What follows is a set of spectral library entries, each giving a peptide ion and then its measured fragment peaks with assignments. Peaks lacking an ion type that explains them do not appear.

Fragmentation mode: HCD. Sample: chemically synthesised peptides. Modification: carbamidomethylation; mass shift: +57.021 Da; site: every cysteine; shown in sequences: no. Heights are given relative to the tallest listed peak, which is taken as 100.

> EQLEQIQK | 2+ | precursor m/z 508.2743
102.054 | 3 <a1>,
129.102 | 5 <y1-18>,
130.086 | 4 <y1-17>,
147.113 | 25 <y1>,
240.098 | 28 <b2-18>,
241.080 | 3 <b2-17>,
243.134 | 11 <int LE>,
257.160 | 4 <y2-18>,
258.108 | 14 <b2>,
258.143 | 5 <y2-17>,
275.171 | 14 <y2>,
353.181 | 26 <b3-18>,
370.208 | 3 <int QIQ>,
370.716 | 3 <y6-18^2>,
371.192 | 7 <b3>,
379.724 | 13 <y6^2>,
388.255 | 13 <y3>,
434.752 | 2 <y7-18^2>,
443.758 | 11 <y7^2>,
482.224 | 16 <b4-18>,
499.264 | 100 <precursor-18^2>,
516.313 | 32 <y4>,
610.279 | 8 <b5-18>,
627.345 | 4 <y5-18>,
645.357 | 41 <y5>,
723.367 | 13 <b6-18>,
740.423 | 2 <y6-18>,
758.440 | 44 <y6>,
851.420 | 2 <b7-18>,
852.419 | 2 <b7-18 13C>,
869.438 | 2 <b7>
Conf.: near certain

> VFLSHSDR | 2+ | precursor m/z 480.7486
120.081 | 27 <imm(F)>,
173.129 | 3 <int LS-28>,
175.119 | 13 <y1>,
201.123 | 6 <int LS>,
219.149 | 53 <a2>,
247.144 | 77 <b2>,
257.621 | 4 <y4^2>,
301.138 | 9 <y5^2>,
348.677 | 2 <y6-18^2>,
357.680 | 78 <y6^2>,
360.150 | 2 <y3-17>,
360.229 | 15 <b3>,
377.175 | 16 <y3>,
422.213 | 3 <y7-18^2>,
431.214 | 62 <y7^2>,
447.259 | 9 <b4>,
471.744 | 35 <precursor-18^2>,
514.237 | 26 <y4>,
556.324 | 3 <a5>,
583.259 | 2 <y5-18>,
584.324 | 3 <b5>,
601.268 | 69 <y5>,
714.353 | 100 <y6>,
786.378 | 9 <b7>,
861.421 | 12 <y7>
Conf.: near certain

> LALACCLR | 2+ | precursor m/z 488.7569
157.134 | 32 <a2>,
175.120 | 9 <y1>,
185.129 | 75 <b2>,
256.166 | 4 <int ALA>,
288.203 | 5 <y2>,
298.213 | 31 <b3>,
304.636 | 4 <y4^2>,
340.155 | 4 <y5^2>,
341.256 | 3 <a4>,
369.251 | 11 <b4>,
396.697 | 100 <y6^2>,
432.216 | 30 <y7^2>,
448.234 | 11 <y3>,
479.749 | 9 <precursor-18^2>,
480.243 | 6 <precursor-17^2>,
608.264 | 65 <y4>,
679.302 | 91 <y5>,
792.386 | 91 <y6>,
863.424 | 30 <y7>
Conf.: near certain